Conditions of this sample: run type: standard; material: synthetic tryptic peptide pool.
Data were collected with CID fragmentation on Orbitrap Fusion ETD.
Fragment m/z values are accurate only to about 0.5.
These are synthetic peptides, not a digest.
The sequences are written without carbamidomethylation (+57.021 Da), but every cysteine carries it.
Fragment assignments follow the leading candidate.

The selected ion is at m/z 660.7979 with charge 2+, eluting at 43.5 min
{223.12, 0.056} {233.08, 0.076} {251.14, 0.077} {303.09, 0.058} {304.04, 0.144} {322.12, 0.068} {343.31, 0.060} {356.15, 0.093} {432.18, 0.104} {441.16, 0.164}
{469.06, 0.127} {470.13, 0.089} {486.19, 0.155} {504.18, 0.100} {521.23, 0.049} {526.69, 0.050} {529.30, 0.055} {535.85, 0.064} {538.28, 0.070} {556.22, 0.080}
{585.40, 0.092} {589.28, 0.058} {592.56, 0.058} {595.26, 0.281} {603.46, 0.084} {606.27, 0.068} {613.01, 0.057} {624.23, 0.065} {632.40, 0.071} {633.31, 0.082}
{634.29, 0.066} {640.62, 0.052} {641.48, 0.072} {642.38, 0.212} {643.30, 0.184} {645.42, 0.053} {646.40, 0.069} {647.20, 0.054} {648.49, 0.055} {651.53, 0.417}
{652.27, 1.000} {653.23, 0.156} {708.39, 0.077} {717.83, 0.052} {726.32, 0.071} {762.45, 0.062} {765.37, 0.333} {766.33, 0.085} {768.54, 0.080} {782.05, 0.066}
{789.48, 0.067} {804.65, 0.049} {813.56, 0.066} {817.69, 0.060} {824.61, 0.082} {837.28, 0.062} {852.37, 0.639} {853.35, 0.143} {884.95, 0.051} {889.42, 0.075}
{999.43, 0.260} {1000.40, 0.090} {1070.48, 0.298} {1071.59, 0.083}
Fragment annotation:
303.09 y2
432.18 y3
595.26 y4
652.27 y5
765.37 y6
852.37 y7
999.43 y8
1070.48 y9
535.85 y9++
251.14 b2
322.12 b3
469.06 b4
556.22 b5
726.32 b7
889.42 b8
233.08 b2-H2O
304.04 b3-H2O
538.28 b5-H2O
708.39 b7-H2O
223.12 a2
441.16 a4
651.53 p-H2O++
653.23 y5 M+1
766.33 y6 M+1
853.35 y7 M+1
1071.59 y9 M+1
Putative IDs:
1. YSAFSLGYEFH, 0.99
Modified residues: none
Mass error: -0.8 ppm
Intensity explained: 63%
Bonds covered: 8 of 10
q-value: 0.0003
Precursor neutral mass: 1319.581 Da
Specificity: one end was not made by the enzyme